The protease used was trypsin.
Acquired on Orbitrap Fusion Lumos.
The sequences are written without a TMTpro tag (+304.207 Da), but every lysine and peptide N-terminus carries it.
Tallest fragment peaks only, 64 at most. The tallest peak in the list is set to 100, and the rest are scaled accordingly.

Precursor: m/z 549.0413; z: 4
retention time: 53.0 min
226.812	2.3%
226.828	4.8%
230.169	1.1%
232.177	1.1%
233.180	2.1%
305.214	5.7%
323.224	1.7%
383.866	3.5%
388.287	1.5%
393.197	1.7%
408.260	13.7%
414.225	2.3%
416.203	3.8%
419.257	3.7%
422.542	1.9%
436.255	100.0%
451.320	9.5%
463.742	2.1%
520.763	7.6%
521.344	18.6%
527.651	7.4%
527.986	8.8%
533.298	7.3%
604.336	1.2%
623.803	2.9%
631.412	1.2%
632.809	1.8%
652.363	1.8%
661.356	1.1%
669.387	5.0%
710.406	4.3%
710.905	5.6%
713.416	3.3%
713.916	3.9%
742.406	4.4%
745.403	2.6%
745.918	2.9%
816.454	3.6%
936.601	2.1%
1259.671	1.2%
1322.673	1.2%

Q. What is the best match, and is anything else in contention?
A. NNAGGHANHSLFW[+31.9898]K 90%

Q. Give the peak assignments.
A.
| m/z | ion |
|---|---|
| 451.32 | y1 |
| 669.39 | y2 |
| 816.45 | y3 |
| 419.26 | b1 |
| 533.30 | b2 |
| 604.34 | b3 |
| 661.36 | b4 |
| 463.74 | b7(2+) |
| 520.76 | b8(2+) |
| 393.20 | b9(3+) |
| 632.81 | b10(2+) |
| 652.36 | y2-17 |
| 623.80 | b10-18(2+) |
| 305.21 | tag ion |